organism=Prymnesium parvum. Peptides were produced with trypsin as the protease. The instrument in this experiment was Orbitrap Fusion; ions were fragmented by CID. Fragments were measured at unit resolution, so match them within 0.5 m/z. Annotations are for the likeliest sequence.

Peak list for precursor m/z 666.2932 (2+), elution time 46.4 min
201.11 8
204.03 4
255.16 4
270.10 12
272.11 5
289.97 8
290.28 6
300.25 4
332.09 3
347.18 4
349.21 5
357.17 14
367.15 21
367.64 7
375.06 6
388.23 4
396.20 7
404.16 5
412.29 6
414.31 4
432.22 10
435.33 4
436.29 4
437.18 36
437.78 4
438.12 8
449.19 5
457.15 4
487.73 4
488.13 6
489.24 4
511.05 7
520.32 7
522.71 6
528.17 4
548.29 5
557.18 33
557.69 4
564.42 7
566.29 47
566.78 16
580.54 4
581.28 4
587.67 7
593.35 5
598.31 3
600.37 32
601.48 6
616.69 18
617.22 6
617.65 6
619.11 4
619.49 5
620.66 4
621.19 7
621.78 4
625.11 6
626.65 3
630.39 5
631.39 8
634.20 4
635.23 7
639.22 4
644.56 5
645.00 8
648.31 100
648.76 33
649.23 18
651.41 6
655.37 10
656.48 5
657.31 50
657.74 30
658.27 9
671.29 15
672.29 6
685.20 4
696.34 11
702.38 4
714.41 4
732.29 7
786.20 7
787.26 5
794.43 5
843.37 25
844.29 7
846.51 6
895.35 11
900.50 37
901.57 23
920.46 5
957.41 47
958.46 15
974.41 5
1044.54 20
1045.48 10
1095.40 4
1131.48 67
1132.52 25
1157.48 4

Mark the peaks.
290.28 y2 +DR, 437.18 y3 +F, 600.37 y4 +Y, 671.29 y5 +A, 843.37 y7 +GD, 900.50 y8 +G, 957.41 y9 +G, 1044.54 y10 +S, 1131.48 y11 +S, 566.29 y11++, 616.69 y12++ +T, 201.11 b2 +VT, 432.22 b5 +SSG, 732.29 b9, 895.35 b10 +Y, 1157.48 b12 +FD, 272.11 y2-H2O, 270.10 b3-H2O, 357.17 b4-H2O, 414.31 b5-H2O, 528.17 b7-H2O, 714.41 b9-H2O, 347.18 a4, 404.16 a5, 657.31 precursor-H2O++, 601.48 y4 M+1, 672.29 y5 M+1, 844.29 y7 M+1, 901.57 y8 M+1, 958.46 y9 M+1, 1045.48 y10 M+1, 1132.52 y11 M+1

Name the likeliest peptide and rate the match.
VTSSGGGDAYFDR (0.99)

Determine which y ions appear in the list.
y2, y3, y4, y5, y7, y8, y9, y10, y11 and y12.